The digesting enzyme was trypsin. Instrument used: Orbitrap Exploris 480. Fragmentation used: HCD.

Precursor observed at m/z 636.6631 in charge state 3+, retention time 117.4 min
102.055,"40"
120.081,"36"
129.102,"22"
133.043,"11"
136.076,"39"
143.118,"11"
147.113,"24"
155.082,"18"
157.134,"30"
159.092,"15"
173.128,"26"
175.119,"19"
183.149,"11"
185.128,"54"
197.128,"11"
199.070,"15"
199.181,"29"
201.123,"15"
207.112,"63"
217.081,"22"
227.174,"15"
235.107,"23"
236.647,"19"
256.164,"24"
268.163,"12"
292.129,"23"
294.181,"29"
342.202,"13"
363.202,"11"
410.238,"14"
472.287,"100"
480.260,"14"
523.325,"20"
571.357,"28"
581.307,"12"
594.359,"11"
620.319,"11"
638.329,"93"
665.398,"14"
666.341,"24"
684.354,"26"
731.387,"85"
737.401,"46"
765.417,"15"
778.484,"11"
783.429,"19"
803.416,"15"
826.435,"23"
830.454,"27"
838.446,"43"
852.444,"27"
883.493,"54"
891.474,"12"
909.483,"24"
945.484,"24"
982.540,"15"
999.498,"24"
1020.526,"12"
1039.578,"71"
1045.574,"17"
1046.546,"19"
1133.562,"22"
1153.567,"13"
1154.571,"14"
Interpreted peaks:
| m/z | ion |
|---|---|
| 102.055 | imm. E |
| 120.081 | imm. F |
| 129.102 | y1-H2O |
| 147.113 | y1 |
| 159.092 | imm. W |
| 197.128 | b2 |
| 294.181 | y2 |
| 480.260 | y3 |
| 581.307 | y4 |
| 620.319 | y5-H2O |
| 638.329 | y5 |
| 666.341 | b7-H2O |
| 684.354 | b7 |
| 737.401 | y6 |
| 765.417 | b8-H2O |
| 783.429 | b8 |
| 838.446 | y7 |
| 852.444 | b9-H2O |
| 891.474 | y8-H2O |
| 909.483 | y8 |
| 999.498 | b10 |
| 1153.567 | b12-H2O |
| 1154.571 | b12-H2O 13C |
Matches:
1. VPTLGESVSEATVGTWFK - confident, 99%
Mods: none
Chemical formula: C87H134N20O28
Monoisotopic mass: 1906.9676 Da
Intensity explained: 35%
Cleavages seen: 11 of 17
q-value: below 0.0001
Neutral mass: 1906.967 Da
Stretches of unproven order: V1-P2, T3-S7, S9-E10